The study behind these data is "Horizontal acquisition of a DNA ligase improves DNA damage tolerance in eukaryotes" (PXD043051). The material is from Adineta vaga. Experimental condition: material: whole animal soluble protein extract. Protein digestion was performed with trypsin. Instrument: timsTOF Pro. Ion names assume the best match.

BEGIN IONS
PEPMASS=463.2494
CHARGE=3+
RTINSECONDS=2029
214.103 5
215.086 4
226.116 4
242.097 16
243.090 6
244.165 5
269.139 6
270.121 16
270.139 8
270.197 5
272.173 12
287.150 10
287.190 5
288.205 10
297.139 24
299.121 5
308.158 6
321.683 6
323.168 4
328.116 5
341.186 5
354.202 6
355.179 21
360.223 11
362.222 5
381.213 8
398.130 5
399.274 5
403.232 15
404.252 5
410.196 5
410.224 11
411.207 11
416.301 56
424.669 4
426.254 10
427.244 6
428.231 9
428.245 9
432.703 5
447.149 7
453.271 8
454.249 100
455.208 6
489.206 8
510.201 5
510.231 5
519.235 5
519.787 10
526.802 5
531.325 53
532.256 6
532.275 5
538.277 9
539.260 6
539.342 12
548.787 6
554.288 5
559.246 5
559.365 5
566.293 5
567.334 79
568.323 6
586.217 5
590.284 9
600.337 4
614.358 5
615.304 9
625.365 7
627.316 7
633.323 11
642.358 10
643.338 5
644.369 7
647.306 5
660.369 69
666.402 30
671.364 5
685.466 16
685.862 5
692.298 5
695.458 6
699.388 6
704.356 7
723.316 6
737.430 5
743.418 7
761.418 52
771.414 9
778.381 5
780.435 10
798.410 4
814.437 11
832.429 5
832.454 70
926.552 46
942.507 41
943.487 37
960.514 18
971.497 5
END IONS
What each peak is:
287.150 a2
297.139 b2-H2O
321.683 y5-H2O^2+
381.213 y6^2+
399.274 y3-NH3
410.224 b3-H2O
411.207 b3-NH3
416.301 y3
428.231 b3
531.325 y4
538.277 b4-H2O
539.260 b4-NH3
642.358 y5-H2O
643.338 y5-NH3
660.369 y5
761.418 y6
814.437 y7-H2O
832.454 y7
942.507 y8-H2O
943.487 y8-NH3
960.514 y8
Candidates:
1. QWIQATEDLRK | confident, 99%
Chemical formula: C61H98N18O19
Monoisotopic mass: 1386.7256 Da
Error: +0.6 ppm
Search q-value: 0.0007
Neutral mass: 1386.726 Da
Order not fixed by the main ion series: Q1-I3, L9-K11